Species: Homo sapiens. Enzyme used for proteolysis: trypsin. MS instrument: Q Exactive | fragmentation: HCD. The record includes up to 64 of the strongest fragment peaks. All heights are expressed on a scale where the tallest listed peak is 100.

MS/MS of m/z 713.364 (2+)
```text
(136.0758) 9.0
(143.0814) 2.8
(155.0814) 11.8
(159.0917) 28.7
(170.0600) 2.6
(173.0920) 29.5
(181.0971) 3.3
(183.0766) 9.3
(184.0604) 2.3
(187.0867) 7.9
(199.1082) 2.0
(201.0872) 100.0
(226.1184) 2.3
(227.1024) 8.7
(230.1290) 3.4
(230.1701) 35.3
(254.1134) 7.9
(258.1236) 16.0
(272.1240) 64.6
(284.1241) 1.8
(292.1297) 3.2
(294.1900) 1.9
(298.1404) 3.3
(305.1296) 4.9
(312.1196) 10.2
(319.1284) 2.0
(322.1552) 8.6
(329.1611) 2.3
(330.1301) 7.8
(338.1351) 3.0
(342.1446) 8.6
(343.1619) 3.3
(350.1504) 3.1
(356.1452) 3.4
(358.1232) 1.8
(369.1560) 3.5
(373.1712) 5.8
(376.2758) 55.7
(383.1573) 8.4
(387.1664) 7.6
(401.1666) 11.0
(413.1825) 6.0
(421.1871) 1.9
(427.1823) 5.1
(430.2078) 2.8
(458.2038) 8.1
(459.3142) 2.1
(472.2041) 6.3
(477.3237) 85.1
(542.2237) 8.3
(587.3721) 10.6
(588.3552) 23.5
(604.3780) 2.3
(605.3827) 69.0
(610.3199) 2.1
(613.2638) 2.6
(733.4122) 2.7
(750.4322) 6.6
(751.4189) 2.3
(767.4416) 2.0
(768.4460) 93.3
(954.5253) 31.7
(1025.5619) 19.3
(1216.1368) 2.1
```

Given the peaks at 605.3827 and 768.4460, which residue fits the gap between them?
The residue matching the gap of 163.0633 is tyrosine (Y), residue mass 163.0633.

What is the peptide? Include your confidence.
AEAEAWYQTK[TMT6plex] 0.99

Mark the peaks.
y1 +K[TMT6plex] at 376.2758 | y2 +T at 477.3237 | y3 +Q at 605.3827 | y4 +Y at 768.4460 | y5 +W at 954.5253 | y6 +A at 1025.5619 | b2 +AE at 201.0872 | b3 +A at 272.1240 | b4 +E at 401.1666 | b5 +A at 472.2041 | y2-H2O at 459.3142 | y3-H2O at 587.3721 | y3-NH3 at 588.3552 | y4-H2O at 750.4322 | y4-NH3 at 751.4189 | b2-H2O at 183.0766 | b3-H2O at 254.1134 | b4-H2O at 383.1573 | a2 at 173.0920 | a4 at 373.1712 | internal AW-CO at 230.1290 | internal AW at 258.1236 | internal YQ at 292.1297 | internal EAE-H2O at 312.1196 | internal WY-CO at 322.1552 | internal EAE at 330.1301 | internal WY at 350.1504 | internal EAW-H2O at 369.1560 | internal EAW at 387.1664 | internal AWY at 421.1871 | internal AEAW at 458.2038 | Imm-Y at 136.0758 | Imm-W at 159.0917 | cleaved tag at 230.1701

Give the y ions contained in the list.
y1, y2, y3, y4, y5 and y6.

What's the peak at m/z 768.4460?
m/z 768.4460 represents y4, namely the last 4 residues (YQTK), charge 1+.